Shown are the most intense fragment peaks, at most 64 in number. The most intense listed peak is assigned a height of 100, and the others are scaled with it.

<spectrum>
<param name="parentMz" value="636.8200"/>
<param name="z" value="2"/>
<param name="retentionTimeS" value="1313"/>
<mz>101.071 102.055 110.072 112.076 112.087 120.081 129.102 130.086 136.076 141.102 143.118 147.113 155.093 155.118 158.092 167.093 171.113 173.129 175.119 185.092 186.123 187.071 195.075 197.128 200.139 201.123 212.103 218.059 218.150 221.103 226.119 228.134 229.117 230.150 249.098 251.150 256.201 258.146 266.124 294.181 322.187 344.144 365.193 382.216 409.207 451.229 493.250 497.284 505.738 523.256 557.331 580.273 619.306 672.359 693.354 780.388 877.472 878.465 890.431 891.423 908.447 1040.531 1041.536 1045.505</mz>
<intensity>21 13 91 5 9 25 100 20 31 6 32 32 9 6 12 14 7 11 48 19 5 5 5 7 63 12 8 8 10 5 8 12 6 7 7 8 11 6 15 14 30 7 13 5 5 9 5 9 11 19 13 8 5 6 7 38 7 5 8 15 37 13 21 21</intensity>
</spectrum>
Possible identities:
* [Carbamidomethyl]-GLHQSIEEFR (confidence 75%)
Precursor neutral mass: 1271.625 Da
Ion assignments: 101.07: Q immonium, 102.06: E immonium, 110.07: H immonium, 112.09: R-NH3 immonium, 120.08: F immonium, 158.09: y1-NH3+, 173.13: internal-SI-CO, 175.12: y1+, 200.14: a2+, 201.12: internal-SI, 228.13: b2+, 251.15: internal-LH, 266.12: internal-HQ, 322.19: y2+, 365.19: b3+, 451.23: y3+, 493.25: b4+, 523.26: y8++, 780.39: y6+, 890.43: y7-H2O+, 891.42: y7-NH3+, 908.45: y7+, 1045.51: y8+

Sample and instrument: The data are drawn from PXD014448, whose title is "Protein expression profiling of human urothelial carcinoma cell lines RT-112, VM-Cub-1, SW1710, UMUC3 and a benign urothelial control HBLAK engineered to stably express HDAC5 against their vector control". The sample was obtained from Homo sapiens. Conditions of this sample: strain: HBLAK; material: cultured cells; genotype: empty vector control; health: benign urothelial; medium: CnT-Prime epithelial culture medium. Enzyme used for proteolysis: trypsin. Note that the data were acquired on Q Exactive with HCD fragmentation.